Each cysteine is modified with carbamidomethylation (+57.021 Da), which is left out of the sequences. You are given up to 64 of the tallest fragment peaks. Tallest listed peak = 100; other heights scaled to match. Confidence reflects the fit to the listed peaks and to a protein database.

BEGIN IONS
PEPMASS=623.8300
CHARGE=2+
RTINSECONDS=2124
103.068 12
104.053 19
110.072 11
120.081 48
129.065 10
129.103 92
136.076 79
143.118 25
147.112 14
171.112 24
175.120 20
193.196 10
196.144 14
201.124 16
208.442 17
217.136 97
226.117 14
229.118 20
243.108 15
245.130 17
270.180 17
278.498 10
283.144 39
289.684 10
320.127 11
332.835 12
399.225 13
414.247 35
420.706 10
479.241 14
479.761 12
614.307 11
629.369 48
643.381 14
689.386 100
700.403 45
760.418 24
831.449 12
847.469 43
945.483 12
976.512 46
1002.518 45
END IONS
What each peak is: 104.053: Imm-M | 129.103: y1-H2O | 147.112: y1 | 201.124: y2-NH3 | 217.136: a2 | 243.108: int GNA | 245.130: b2 | 479.241: y5 | 689.386: y7 | 760.418: y8 | 831.449: y9 | 945.483: y10 | 1002.518: y11
Candidate peptides:
#1 MLGNAAPLSSSAK, confident, 99%
Elemental formula: C52H91N15O18S
Calculated monoisotopic mass: 1245.6387 Da
Share of listed intensity explained: 41%
Stretches of unproven order: M1-L2, P7-L8, S9-A12
Looks chimeric with: GIVEFASKPAAR, 2+, precursor 623.35. Ions: 171.112: b2 | 175.120: y1 | 270.180: b3 | 399.225: b4 | 414.247: y4 | 629.369: y6 | 700.403: y7 | 847.469: y8 | 976.512: y9

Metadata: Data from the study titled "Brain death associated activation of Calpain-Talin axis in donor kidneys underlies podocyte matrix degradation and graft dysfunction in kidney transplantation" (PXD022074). Organism of origin: Homo sapiens. Experimental condition: run type: fraction series; material: kidney cortex biopsy, pooled; fraction: gel slice 05. The digesting enzyme was trypsin. What were the spectra measured on? Q Exactive HF.